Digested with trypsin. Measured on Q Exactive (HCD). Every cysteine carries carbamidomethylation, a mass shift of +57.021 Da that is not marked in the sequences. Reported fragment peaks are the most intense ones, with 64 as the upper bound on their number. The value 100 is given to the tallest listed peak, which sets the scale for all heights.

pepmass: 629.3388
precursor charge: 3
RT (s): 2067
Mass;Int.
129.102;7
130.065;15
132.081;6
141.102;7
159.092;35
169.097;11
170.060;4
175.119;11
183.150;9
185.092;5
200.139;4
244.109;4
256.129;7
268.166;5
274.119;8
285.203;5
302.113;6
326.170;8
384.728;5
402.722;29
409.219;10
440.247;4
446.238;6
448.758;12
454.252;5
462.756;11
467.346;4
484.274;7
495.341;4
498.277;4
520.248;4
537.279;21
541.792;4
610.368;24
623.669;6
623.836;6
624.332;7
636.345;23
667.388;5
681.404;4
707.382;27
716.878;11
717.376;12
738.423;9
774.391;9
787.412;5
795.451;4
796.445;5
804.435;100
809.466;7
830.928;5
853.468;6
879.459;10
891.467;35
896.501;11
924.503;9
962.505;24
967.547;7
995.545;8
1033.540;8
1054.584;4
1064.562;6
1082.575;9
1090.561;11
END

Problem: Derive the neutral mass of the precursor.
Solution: The neutral mass is 1884.995 Da, from (m/z − 1.00728) × 3.

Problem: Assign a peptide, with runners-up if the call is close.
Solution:
  RKPIDWGAASPAVQSFR, confident, 99%

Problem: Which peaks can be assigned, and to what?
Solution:
141.102	internal PA-CO
159.092	immonium W
169.097	internal PA
175.119	y1
185.092	internal SP
244.109	internal WG
256.129	internal ASP
268.166	internal PAV
274.119	internal DW-CO
285.203	b2
302.113	internal DW
326.170	internal PID
402.722	y7++
409.219	y3
446.238	y8++
462.756	b8++
467.346	a4
495.341	b4
498.277	b9++
520.248	y4-NH3
537.279	y4
541.792	b10++
610.368	b5
623.669	precursor-NH3+++
636.345	y5
707.382	y6
787.412	y7-NH3
796.445	b6
804.435	y7
853.468	b7
891.467	y8
924.503	b8
962.505	y9
967.547	a9
995.545	b9
1033.540	y10
1054.584	a10
1064.562	b10-H2O
1082.575	b10
1090.561	y11

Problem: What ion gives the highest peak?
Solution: m/z 804.435 = y7; the last 7 residues (PAVQSFR), charge 1+.

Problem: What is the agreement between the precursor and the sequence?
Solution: Calculated m/z 629.3392 implies an error of -0.7 ppm.

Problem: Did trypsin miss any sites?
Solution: 1 in total, after R1.

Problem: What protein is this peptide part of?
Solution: Gamma-crystallin S (CRYGS, P22914), residues 158 to 174.